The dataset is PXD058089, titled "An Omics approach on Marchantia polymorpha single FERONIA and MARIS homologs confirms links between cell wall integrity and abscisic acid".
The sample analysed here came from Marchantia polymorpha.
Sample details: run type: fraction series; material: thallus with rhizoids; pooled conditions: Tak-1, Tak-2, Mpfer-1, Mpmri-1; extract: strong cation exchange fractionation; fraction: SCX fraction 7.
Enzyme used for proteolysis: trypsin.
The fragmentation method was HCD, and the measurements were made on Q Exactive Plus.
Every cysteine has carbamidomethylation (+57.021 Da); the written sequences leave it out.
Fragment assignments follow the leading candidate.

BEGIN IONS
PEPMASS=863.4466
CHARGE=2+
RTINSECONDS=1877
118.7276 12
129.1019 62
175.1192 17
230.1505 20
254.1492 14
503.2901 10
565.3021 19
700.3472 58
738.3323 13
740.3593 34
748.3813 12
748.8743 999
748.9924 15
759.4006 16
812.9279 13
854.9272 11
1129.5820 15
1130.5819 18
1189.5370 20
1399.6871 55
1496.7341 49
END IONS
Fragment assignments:
175.1192: y1
230.1505: b2
503.2901: y4
700.3472: y12^2
740.3593: y13-NH3^2
748.8743: y13^2
759.4006: y6
812.9279: y14^2
854.9272: parent-NH3^2
1189.5370: y10
1399.6871: y12
1496.7341: y13
Possible identities:
  TKPPLSNNDQQNLTR (prob. 99%)
Modified residues: none
Formula: C71H120N24O26
Calculated mass: 1724.8806 Da
Bond coverage: 7 of 14
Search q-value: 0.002
Precursor neutral mass: 1724.879 Da
Order not fixed by the main ion series: P4-L5, S6-D9, N12-T14